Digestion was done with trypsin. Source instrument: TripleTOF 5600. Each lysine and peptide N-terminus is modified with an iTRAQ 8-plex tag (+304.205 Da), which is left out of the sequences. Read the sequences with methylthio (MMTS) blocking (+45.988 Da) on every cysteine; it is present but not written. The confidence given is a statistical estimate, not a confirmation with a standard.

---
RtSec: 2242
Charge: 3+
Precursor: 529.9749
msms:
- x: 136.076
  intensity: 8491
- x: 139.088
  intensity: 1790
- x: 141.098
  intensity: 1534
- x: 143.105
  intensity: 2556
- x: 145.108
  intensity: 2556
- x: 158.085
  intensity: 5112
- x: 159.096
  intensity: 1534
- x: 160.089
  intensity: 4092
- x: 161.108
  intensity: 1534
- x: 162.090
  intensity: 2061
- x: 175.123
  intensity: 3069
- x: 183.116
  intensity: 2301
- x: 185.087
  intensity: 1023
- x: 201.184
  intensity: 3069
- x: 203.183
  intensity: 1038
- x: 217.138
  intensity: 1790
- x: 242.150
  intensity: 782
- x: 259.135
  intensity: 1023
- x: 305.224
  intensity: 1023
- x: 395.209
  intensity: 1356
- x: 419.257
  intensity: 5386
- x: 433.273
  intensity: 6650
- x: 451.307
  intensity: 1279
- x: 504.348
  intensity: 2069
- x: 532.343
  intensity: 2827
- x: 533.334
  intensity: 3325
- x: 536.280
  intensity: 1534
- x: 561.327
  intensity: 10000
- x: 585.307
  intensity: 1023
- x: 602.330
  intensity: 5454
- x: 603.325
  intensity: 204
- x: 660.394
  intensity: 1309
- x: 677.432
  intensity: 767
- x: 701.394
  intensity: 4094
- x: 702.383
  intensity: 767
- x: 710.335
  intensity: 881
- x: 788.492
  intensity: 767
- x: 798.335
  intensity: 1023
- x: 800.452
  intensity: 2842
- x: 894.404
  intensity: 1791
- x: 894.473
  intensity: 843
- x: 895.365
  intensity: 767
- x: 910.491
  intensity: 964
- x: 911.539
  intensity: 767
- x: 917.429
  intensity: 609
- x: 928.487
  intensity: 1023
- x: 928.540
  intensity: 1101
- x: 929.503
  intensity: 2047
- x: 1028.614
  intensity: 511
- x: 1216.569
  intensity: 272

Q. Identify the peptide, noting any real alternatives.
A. QQVQVVGLQER
Probability: 99%

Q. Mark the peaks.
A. {"433.27": "b1", "533.33": "a2", "561.33": "b2", "585.31": "y5-NH3", "602.33": "y5", "660.39": "b3", "701.39": "y6", "800.45": "y7"}

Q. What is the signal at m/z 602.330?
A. m/z 602.330, ion y5, the last 5 residues (GLQER), charge 1+.

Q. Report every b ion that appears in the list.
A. b1, b2 and b3.